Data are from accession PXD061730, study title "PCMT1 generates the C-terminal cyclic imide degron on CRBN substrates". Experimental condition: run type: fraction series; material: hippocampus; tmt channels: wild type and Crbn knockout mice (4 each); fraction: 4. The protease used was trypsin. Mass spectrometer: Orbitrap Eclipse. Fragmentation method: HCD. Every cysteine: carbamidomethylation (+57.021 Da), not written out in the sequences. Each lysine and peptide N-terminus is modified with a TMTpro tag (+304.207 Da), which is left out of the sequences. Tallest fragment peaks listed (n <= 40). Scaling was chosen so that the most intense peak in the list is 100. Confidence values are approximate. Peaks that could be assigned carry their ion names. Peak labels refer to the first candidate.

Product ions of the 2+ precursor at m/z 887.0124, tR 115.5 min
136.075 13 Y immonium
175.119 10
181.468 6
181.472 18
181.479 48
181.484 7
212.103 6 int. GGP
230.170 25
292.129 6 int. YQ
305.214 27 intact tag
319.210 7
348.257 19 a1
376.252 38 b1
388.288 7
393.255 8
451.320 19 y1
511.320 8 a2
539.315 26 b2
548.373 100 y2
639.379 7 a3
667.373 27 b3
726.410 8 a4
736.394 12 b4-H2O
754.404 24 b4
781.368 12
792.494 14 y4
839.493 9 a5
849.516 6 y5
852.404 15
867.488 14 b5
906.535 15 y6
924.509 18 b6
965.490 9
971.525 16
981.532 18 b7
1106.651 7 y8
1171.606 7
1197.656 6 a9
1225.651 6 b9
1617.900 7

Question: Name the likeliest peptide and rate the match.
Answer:
1) AYQSLGGPFPK: high

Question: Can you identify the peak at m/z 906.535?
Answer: That peak, m/z 906.535, is y6: the last 6 residues (GGPFPK), charge 1+.